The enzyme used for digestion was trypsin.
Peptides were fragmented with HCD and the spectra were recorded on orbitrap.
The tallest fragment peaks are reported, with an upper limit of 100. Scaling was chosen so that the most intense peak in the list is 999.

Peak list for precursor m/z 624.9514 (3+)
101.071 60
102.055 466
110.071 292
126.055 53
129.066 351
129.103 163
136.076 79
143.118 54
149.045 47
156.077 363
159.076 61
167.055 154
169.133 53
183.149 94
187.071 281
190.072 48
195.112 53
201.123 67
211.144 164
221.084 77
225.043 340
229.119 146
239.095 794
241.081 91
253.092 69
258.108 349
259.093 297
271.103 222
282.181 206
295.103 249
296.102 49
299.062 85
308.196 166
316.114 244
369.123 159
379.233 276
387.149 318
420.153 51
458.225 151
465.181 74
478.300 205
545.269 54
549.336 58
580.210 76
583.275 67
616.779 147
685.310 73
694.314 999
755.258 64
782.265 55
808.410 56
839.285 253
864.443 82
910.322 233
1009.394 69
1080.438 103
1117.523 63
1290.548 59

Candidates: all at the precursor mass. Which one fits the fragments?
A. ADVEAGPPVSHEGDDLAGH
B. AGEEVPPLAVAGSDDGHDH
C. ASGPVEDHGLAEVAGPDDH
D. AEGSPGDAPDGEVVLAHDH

Choice B, AGEEVPPLAVAGSDDGHDH. Matched b and y ions per candidate: 3 for A, 17 for B, 3 for C and 3 for D.

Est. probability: 0.99
Assignments:
m/z 101.071: a2
m/z 102.055: immonium E
m/z 110.071: immonium H
m/z 129.066: b2
m/z 156.077: y1
m/z 159.076: internal-GE-CO
m/z 183.149: internal-PL-CO
m/z 187.071: internal-GE
m/z 195.112: internal-PP
m/z 201.123: internal-EV-CO
m/z 211.144: internal-PL
m/z 229.119: internal-EV
m/z 241.081: internal-EE-H2O
m/z 253.092: y2-H2O
m/z 258.108: b3
m/z 259.093: internal-EE
m/z 271.103: y2
m/z 282.181: internal-PLA
m/z 308.196: internal-PPL
m/z 316.114: internal-GEE
m/z 379.233: internal-PPLA
m/z 387.149: b4
m/z 420.153: y8++
m/z 465.181: y4
m/z 478.300: internal-PPLAV
m/z 549.336: internal-PPLAVA
m/z 580.210: y5
m/z 583.275: b6
m/z 685.310: y14-H2O++
m/z 694.314: y14++
m/z 782.265: y7
m/z 839.285: y8
m/z 864.443: b9
m/z 910.322: y9
m/z 1009.394: y10
m/z 1080.438: y11
m/z 1290.548: y13